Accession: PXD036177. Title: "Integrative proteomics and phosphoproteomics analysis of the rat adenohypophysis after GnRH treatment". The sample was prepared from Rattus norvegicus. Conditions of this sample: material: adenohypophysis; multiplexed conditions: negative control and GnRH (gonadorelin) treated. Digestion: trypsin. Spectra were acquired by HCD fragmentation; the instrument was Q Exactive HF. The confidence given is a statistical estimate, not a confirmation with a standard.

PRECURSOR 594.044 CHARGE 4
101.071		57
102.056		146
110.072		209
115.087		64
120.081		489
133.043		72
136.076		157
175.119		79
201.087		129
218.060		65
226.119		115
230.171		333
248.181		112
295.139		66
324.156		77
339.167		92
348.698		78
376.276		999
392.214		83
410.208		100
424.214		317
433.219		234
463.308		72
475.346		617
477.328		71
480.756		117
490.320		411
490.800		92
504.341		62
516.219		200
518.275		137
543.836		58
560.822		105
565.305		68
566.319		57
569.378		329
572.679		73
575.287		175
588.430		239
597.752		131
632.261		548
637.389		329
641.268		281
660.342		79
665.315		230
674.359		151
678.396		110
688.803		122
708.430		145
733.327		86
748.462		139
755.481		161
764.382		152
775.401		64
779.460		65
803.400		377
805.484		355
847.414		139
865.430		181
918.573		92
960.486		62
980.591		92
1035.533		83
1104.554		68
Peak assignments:
| m/z | ion |
|---|---|
| 376.276 | y1 |
| 632.261 | b9-H2O^2 |
| 120.081 | imm. F |
| 490.320 | y2 |
| 230.171 | whole tag |
| 637.389 | y3 |
| 641.268 | b9^2 |
| 110.072 | imm. H |
| 516.219 | b7^2 |
| 136.076 | imm. Y |
| 102.056 | imm. E |
| 708.430 | y4 |
| 597.752 | b8^2 |
| 688.803 | b10-H2O^2 |
| 733.327 | b11^2 |
| 779.460 | y5 |
Proposed peptide: [TMT6plex]-HM[Oxidation]N[Deamidated]ADTDYSIAEAAFNK[TMT6plex]
ID confidence: high, 90%
Molecular formula: C97[13C]8H159N23[15N]2O35S
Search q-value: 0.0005
Protein's organism: Escherichia coli
Order not fixed by the main ion series: H1-D7, I10-A11